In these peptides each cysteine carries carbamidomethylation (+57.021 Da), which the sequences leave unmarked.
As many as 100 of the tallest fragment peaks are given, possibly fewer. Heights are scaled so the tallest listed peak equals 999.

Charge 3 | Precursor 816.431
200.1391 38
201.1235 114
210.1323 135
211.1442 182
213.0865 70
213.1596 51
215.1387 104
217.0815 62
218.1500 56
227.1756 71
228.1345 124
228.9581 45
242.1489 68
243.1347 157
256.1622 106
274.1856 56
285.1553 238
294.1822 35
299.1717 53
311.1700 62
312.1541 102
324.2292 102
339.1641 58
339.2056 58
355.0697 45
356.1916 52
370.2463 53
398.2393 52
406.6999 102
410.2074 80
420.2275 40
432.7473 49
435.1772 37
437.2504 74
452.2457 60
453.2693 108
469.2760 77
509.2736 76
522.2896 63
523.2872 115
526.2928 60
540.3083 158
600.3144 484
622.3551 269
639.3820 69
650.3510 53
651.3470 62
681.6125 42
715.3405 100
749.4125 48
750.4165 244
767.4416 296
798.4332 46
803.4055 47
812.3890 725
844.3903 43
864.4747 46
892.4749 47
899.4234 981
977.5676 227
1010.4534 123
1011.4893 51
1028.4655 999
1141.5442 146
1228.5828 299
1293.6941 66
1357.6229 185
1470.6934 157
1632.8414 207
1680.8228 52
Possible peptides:
1. LGNLAAVQPLIESLESPDYYVR, 99%
Molecular formula: C111H175N27O35
Calculated mass: 2446.2744 Da
Matched intensity: 80%
Backbone bonds with an ion: 17 of 21
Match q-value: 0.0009
Protein match: Phycocyanobilin lyase subunit alpha (cpcE, P31967)
Position in protein: 78-99
Observed mass: 2446.271 Da
Order taken from the database: L1-N3, P9-L10, V21-R22
Fragment matches: NL-CO internal at 200.1391 | SL internal at 201.1235 | PL internal at 211.1442 | PD internal at 213.0865 | IE-CO internal at 215.1387 | ES internal at 217.0815 | LI internal at 227.1756 | NL internal at 228.1345 | AAV internal at 242.1489 | IE internal at 243.1347 | y2 at 274.1856 | b3 at 285.1553 | NLA internal at 299.1717 | PLI internal at 324.2292 | GNLA internal at 356.1916 | a4 at 370.2463 | b4 at 398.2393 | y6^2 at 406.6999 | y3-NH3 at 420.2275 | y3 at 437.2504 | b5-NH3 at 452.2457 | PLIE internal at 453.2693 | b5 at 469.2760 | b6-NH3 at 523.2872 | b6 at 540.3083 | y4 at 600.3144 | b7-NH3 at 622.3551 | b7 at 639.3820 | y5 at 715.3405 | b8-NH3 at 750.4165 | b8 at 767.4416 | y6 at 812.3890 | y7 at 899.4234 | b10 at 977.5676 | y8-H2O at 1010.4534 | y8 at 1028.4655 | y9 at 1141.5442 | y10 at 1228.5828 | y11 at 1357.6229 | y12 at 1470.6934

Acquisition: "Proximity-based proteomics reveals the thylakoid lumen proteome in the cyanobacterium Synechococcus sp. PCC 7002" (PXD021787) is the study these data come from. The study covers Synechococcus sp. and Picosynechococcus sp. PCC 7002. Peptides were produced with trypsin as the protease. Analysis was carried out on Q Exactive HF-X. Fragment peaks have been charge-reduced to 1+ wherever their charge could be determined.